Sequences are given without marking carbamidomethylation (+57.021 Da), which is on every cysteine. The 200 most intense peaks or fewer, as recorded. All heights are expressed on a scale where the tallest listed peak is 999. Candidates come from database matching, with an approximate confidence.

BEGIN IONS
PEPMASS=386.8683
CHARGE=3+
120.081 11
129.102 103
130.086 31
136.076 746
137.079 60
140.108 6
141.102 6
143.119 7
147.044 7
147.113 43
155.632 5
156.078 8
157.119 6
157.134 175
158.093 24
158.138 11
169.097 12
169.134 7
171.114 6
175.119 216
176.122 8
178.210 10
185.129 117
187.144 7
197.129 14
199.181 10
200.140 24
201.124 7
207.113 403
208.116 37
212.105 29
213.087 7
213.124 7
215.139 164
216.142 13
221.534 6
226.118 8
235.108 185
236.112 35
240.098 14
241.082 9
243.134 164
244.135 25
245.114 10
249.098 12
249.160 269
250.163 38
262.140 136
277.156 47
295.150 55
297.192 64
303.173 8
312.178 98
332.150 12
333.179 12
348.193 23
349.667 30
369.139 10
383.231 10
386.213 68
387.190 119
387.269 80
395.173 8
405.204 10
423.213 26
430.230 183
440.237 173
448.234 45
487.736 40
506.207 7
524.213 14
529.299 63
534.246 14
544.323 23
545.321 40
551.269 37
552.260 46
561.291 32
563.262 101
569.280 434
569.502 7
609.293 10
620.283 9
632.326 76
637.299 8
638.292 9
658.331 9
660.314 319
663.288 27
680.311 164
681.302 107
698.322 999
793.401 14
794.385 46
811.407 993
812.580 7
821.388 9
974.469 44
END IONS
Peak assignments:
| m/z | ion |
|---|---|
| 136.076 | immonium Y |
| 137.079 | immonium Y isotope |
| 157.134 | a2 |
| 158.093 | y1-NH3 |
| 158.138 | a2 isotope |
| 175.119 | y1 |
| 176.122 | y1 isotope |
| 185.129 | b2 |
| 207.113 | AY-CO internal |
| 208.116 | AY-CO internal isotope |
| 215.139 | LE-CO internal |
| 216.142 | LE-CO internal isotope |
| 235.108 | AY internal |
| 236.112 | AY internal isotope |
| 243.134 | LE internal |
| 244.135 | LE internal isotope |
| 249.160 | YL-CO internal |
| 250.163 | YL-CO internal isotope |
| 277.156 | YL internal |
| 295.150 | y2-NH3 |
| 312.178 | y2 |
| 348.193 | b3 |
| 349.667 | y5++ |
| 423.213 | y3-NH3 |
| 440.237 | y3 |
| 487.736 | y7++ |
| 524.213 | EEQH internal |
| 551.269 | y4-H2O |
| 569.280 | y4 |
| 680.311 | y5-H2O |
| 681.302 | y5-NH3 |
| 698.322 | y5 |
| 793.401 | y6-H2O |
| 794.385 | y6-NH3 |
| 811.407 | y6 |
| 974.469 | y7 |
ID: IAYLEEQHR
Certainty: 99%
Molecular formula: C51H79N15O16
Monoisotopic mass: 1157.5829 Da
Precursor error: +0.1 ppm
From protein: Epidermal growth factor receptor substrate 15-like 1 (LOC113501223, A0A7E5WBN4)
Position in protein: 567-575
Measured neutral mass: 1157.583 Da
Order not shown by the fragments: I1-A2

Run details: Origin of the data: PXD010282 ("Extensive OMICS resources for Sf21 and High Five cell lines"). Species in the dataset: Spodoptera frugiperda and Trichoplusia ni. Recorded for this sample: strain: High Five; material: cells; extract: tryptic peptides, high pH reversed-phase prefractionated; method: MaxQuant Andromeda peak list, HCD FTMS. The protease used was trypsin. Multiply charged fragments may be listed at their singly charged m/z, since the data were charge-deconvoluted.